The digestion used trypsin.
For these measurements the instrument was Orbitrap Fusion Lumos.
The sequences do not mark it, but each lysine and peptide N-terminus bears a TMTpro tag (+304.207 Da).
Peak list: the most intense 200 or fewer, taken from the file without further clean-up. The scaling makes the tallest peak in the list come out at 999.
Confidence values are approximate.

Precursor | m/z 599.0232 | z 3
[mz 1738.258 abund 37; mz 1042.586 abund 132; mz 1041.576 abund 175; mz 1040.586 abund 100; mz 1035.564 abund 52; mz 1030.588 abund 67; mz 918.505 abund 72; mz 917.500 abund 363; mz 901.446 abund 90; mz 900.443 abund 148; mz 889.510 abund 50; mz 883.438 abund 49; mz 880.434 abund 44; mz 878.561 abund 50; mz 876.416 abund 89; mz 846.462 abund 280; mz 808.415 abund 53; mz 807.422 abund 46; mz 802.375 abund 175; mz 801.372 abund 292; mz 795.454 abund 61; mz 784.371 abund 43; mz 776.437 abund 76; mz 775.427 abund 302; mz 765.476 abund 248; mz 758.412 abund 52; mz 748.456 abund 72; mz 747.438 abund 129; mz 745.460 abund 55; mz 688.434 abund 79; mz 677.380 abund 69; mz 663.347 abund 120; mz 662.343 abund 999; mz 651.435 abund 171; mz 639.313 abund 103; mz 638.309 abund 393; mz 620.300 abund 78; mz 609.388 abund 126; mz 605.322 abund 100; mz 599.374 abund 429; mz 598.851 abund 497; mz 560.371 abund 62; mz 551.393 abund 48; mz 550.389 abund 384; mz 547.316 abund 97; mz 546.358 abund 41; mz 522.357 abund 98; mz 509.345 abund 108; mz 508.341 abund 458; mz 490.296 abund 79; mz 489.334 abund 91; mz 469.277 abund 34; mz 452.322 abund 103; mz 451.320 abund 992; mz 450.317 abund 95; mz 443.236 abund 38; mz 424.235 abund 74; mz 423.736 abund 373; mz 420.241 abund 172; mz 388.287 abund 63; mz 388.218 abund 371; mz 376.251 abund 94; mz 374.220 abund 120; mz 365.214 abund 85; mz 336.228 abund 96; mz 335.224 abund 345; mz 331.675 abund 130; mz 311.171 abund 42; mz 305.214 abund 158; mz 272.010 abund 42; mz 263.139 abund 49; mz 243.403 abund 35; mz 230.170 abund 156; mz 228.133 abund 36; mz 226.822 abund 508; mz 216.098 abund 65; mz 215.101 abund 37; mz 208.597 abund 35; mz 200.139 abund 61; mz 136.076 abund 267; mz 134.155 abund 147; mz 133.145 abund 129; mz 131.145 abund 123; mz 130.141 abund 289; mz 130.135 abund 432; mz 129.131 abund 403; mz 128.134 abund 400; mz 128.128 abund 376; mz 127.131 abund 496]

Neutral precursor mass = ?
1794.048 Da, from (m/z − 1.00728) × 3.

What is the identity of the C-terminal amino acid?
Lysine [K].

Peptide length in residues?
Residue count: 13.

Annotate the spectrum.
m/z 451.320: y1
m/z 550.389: y2
m/z 651.435: y3
m/z 765.476: y4
m/z 878.561: y5
m/z 490.296: b3
m/z 605.322: b4
m/z 662.343: b5
m/z 775.427: b6
m/z 846.462: b7
m/z 917.500: b8
m/z 1030.588: b9
m/z 748.456: y4-NH3
m/z 889.510: a8
m/z 305.214: intact tag
m/z 127.131: reporter
m/z 128.128: reporter
m/z 128.134: reporter
m/z 129.131: reporter
m/z 130.135: reporter
m/z 130.141: reporter
m/z 131.145: reporter
m/z 133.145: reporter
m/z 134.155: reporter
m/z 452.322: y1 iso1
m/z 551.393: y2 iso1
m/z 663.347: b5 iso1
m/z 776.437: b6 iso1
m/z 918.505: b8 iso1

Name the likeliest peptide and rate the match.
GGADGIAAINTVK 99%

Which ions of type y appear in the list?
y1, y2, y3, y4 and y5.

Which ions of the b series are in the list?
b3, b4, b5, b6, b7, b8 and b9.